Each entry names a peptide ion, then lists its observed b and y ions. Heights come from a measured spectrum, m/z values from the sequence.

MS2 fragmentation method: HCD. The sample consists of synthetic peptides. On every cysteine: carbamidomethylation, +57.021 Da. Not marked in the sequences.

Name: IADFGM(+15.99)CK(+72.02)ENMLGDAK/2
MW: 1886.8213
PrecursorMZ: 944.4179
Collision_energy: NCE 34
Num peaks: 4
147.113 68 y1
218.150 100 y2
300.155 16 b3
333.177 21 y3

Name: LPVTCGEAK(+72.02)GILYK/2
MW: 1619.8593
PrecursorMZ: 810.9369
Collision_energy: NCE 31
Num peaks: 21
147.113 69 y1
211.144 100 b2
310.176 57 y2
310.213 36 b3
411.260 8 b4
423.260 33 y3
432.763 2 y7^2
536.344 5 y4
543.268 3 b10^2
593.366 21 y5
599.810 5 b11^2
605.810 9 y10^2
628.312 5 b6
705.869 3 y12^2
737.884 1 b13^2
793.482 40 y6
864.519 13 y7
993.562 7 y8
1050.583 33 y9
1085.530 1 b10
1210.614 1 y10

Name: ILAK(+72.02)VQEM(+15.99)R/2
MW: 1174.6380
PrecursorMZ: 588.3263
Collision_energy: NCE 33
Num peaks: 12
175.119 28 y1
227.175 62 b2
298.213 8 b3
322.154 14 y2
439.724 16 y6^2
451.197 11 y3
475.242 8 y7^2
579.255 54 y4
678.324 71 y5
878.440 35 y6
949.477 100 y7
1062.561 15 y8

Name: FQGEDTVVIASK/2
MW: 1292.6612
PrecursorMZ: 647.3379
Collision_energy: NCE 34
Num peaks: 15
147.113 16 y1
234.145 27 y2
276.134 52 b2
305.182 41 y3
333.156 9 b3
418.266 41 y4
517.334 29 y5
577.225 4 b5
616.403 11 y6
717.451 11 y7
832.477 19 y8
961.520 12 y9
989.494 5 b9
1018.542 100 y10
1060.531 5 b10

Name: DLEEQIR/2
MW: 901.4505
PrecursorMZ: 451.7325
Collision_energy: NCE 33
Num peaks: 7
175.119 76 y1
229.118 38 b2
288.203 5 y2
358.161 4 b3
416.262 4 y3
545.304 53 y4
674.347 100 y5

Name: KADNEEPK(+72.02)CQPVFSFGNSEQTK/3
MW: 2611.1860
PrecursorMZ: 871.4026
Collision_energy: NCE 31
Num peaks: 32
147.113 13 y1
200.139 1 b2
248.160 13 y2
315.166 7 b3
344.151 6 b6^2
376.219 8 y3
429.209 18 b4
455.717 2 y8^2
492.735 17 b8^2
505.262 4 y4
558.252 18 b5
592.294 11 y5
670.828 18 y12^2
687.294 71 b6
706.337 12 y6
734.840 12 b12^2
763.358 43 y7
784.347 14 b7
814.872 2 y14^2
910.427 26 y8
914.930 2 y15^2
984.463 45 b8
997.458 58 y9
1010.957 3 b17^2
1027.978 7 y17^2
1054.473 1 b18^2
1144.527 100 y10
1243.595 7 y11
1340.648 63 y12
1369.605 1 b11
1615.742 1 b13
1702.774 1 b14

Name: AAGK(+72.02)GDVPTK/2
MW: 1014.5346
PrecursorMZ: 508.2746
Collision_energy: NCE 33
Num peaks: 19
143.081 31 b2
147.113 12 y1
200.103 4 b3
248.160 10 y2
345.213 100 y3
400.219 5 b4
408.727 16 y7^2
437.237 11 y8^2
444.282 35 y4
457.241 1 b5
472.756 7 y9^2
559.309 6 y5
572.267 3 b6
616.330 94 y6
671.336 2 b7
768.389 1 b8
816.446 12 y7
873.468 61 y8
944.505 6 y9